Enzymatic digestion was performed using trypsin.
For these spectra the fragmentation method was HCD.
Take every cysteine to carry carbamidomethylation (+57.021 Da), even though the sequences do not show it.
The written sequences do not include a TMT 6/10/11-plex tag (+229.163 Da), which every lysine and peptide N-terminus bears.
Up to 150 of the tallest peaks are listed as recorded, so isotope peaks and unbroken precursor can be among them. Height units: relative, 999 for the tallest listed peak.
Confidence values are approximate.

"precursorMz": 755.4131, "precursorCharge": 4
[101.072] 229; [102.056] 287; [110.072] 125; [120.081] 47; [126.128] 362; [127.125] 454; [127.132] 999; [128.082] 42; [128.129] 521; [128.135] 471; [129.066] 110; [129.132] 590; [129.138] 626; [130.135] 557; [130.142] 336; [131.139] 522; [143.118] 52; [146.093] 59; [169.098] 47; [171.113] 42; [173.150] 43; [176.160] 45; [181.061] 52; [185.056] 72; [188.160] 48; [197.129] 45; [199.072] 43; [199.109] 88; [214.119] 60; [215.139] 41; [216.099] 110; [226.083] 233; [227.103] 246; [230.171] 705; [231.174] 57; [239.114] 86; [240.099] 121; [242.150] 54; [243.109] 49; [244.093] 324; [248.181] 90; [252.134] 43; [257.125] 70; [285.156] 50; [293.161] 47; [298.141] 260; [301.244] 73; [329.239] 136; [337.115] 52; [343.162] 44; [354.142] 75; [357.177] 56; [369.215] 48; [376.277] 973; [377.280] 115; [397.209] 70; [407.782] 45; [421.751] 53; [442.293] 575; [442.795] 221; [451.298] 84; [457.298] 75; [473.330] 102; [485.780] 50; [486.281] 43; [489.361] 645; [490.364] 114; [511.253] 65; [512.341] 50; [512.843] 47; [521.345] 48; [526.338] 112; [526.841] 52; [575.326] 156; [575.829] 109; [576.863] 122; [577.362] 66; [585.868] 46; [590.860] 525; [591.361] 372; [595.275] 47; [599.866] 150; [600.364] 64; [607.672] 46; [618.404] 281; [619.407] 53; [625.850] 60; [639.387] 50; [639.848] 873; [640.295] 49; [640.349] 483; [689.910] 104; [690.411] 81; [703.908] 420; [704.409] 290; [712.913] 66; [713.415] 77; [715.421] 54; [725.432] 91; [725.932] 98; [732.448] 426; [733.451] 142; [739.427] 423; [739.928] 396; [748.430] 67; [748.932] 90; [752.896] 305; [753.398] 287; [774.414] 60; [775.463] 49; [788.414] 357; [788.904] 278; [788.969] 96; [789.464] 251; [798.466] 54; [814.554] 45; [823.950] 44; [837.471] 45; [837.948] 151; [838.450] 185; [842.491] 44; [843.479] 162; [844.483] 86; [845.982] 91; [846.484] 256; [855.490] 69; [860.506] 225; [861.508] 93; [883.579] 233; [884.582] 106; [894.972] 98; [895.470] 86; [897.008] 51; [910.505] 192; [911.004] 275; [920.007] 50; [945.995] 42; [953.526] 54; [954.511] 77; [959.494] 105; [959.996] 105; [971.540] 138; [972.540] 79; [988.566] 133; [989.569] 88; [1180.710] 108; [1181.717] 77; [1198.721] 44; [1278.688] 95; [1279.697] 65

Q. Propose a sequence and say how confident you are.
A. VQKS[Phospho]PAEPEAVNEIQQNELK
Reliability: 99%
Not ruled out: none found

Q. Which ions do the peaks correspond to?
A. [(376.28, "y1 +K"), (489.36, "y2 +L"), (618.40, "y3 +E"), (732.45, "y4 +N"), (860.51, "y5 +Q"), (988.57, "y6 +Q"), (329.24, "b1 +V"), (457.30, "b2 +Q"), (814.55, "b3 +K"), (407.78, "b3^2+"), (575.33, "b6^2+ +S[Phospho]PA"), (1278.69, "b7 +E"), (639.85, "b7^2+"), (752.90, "b9^2+ +PE"), (788.41, "b10^2+ +A"), (837.95, "b11^2+ +V"), (894.97, "b12^2+ +N"), (959.49, "b13^2+ +E"), (715.42, "y4-NH3"), (842.49, "y5-H2O"), (843.48, "y5-NH3"), (421.75, "y5-H2O^2+"), (971.54, "y6-NH3"), (485.78, "y6-H2O^2+"), (883.58, "b4-H3PO4"), (442.29, "b4-H3PO4^2+"), (526.34, "b6-H3PO4^2+"), (1180.71, "b7-H3PO4"), (590.86, "b7-H3PO4^2+"), (639.39, "b8-H3PO4^2+"), (703.91, "b9-H3PO4^2+"), (739.43, "b10-H3PO4^2+"), (845.98, "b12-H3PO4^2+"), (910.51, "b13-H3PO4^2+"), (301.24, "a1"), (143.12, "internal-AV-CO"), (169.10, "internal-PA"), (171.11, "internal-AV"), (199.11, "internal-EP-CO"), (214.12, "internal-VN"), (216.10, "internal-NE-CO"), (226.08, "internal-NE-H2O"), (227.10, "internal-EP"), (242.15, "internal-IQ"), (243.11, "internal-QN"), (244.09, "internal-NE"), (257.13, "internal-QQ"), (285.16, "internal-AVN"), (298.14, "internal-PAE"), (343.16, "internal-VNE"), (357.18, "internal-NEI"), (397.21, "internal-PEAV"), (511.25, "internal-PEAVN"), (595.28, "internal-PAEPEA"), (640.30, "internal-PEAVNE"), (101.07, "imm(Q)"), (102.06, "imm(E)"), (230.17, "cleaved tag"), (126.13, "reporter ion"), (127.13, "reporter ion"), (127.13, "reporter ion"), (128.13, "reporter ion"), (128.14, "reporter ion"), (129.13, "reporter ion"), (129.14, "reporter ion"), (130.14, "reporter ion"), (130.14, "reporter ion"), (131.14, "reporter ion"), (231.17, "cleaved tag isotope"), (377.28, "y1 isotope"), (442.80, "b4-H3PO4^2+ isotope"), (486.28, "y6-H2O^2+ isotope"), (490.36, "y2 isotope"), (526.84, "b6-H3PO4^2+ isotope"), (575.83, "b6^2+ isotope"), (591.36, "b7-H3PO4^2+ isotope"), (619.41, "y3 isotope"), (640.35, "b7^2+ isotope"), (704.41, "b9-H3PO4^2+ isotope"), (733.45, "y4 isotope"), (739.93, "b10-H3PO4^2+ isotope"), (753.40, "b9^2+ isotope"), (838.45, "b11^2+ isotope"), (844.48, "y5-NH3 isotope"), (861.51, "y5 isotope"), (884.58, "b4-H3PO4 isotope"), (895.47, "b12^2+ isotope"), (911.00, "b13-H3PO4^2+ isotope"), (960.00, "b13^2+ isotope"), (972.54, "y6-NH3 isotope"), (989.57, "y6 isotope"), (1181.72, "b7-H3PO4 isotope"), (1279.70, "b7 isotope")]